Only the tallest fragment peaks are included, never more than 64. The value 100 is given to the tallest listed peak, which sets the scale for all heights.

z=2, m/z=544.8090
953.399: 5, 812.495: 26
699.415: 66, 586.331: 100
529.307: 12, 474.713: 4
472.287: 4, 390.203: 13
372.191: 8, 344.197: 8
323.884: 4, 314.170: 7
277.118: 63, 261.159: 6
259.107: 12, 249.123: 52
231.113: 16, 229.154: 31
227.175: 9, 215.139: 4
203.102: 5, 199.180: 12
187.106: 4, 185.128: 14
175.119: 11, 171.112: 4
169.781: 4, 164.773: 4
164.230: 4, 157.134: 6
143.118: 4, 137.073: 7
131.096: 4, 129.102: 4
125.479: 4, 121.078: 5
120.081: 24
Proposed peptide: EFILGGPTVR
Conf.: almost certain
Modifications: none | Elemental formula: C50H81N13O14 | Theoretical neutral mass: 1087.6026 Da | Explained intensity: 75% | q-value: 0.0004 | From protein: Cytochrome P450 (LOC112276049, A0A2K1II26) | Protein positions: 183-192 | Protein's organism: Physcomitrium patens | Neutral mass: 1087.603 Da
Fragment ions:
953.399: 5 unassigned, 812.495: 26 y8+
699.415: 66 y7+, 586.331: 100 y6+
529.307: 12 y5+, 474.713: 4 unassigned
472.287: 4 y4+, 390.203: 13 b3+
372.191: 8 b3-H2O+, 344.197: 8 unassigned
323.884: 4 unassigned, 314.170: 7 unassigned
277.118: 63 b2+, 261.159: 6 int. FI
259.107: 12 b2-H2O+, 249.123: 52 a2+
231.113: 16 unassigned, 229.154: 31 unassigned
227.175: 9 int. IL, 215.139: 4 unassigned
203.102: 5 unassigned, 199.180: 12 int. IL-CO
187.106: 4 unassigned, 185.128: 14 unassigned
175.119: 11 y1+, 171.112: 4 int. LG
169.781: 4 unassigned, 164.773: 4 unassigned
164.230: 4 unassigned, 157.134: 6 unassigned
143.118: 4 int. LG-CO, 137.073: 7 unassigned
131.096: 4 unassigned, 129.102: 4 unassigned
125.479: 4 unassigned, 121.078: 5 unassigned
120.081: 24 immonium F

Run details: The sample derives from Physcomitrium patens. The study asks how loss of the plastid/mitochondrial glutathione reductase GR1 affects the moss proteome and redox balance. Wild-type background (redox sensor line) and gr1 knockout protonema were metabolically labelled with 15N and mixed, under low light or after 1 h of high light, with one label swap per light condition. Sample details: material: protonema; treatment: low light; mixed genotypes: wild type background (plastid roGFP2 sensor line) and gr1 knockout. Protease used: trypsin. The mass spectrometer used was Q Exactive, with HCD as the fragmentation method.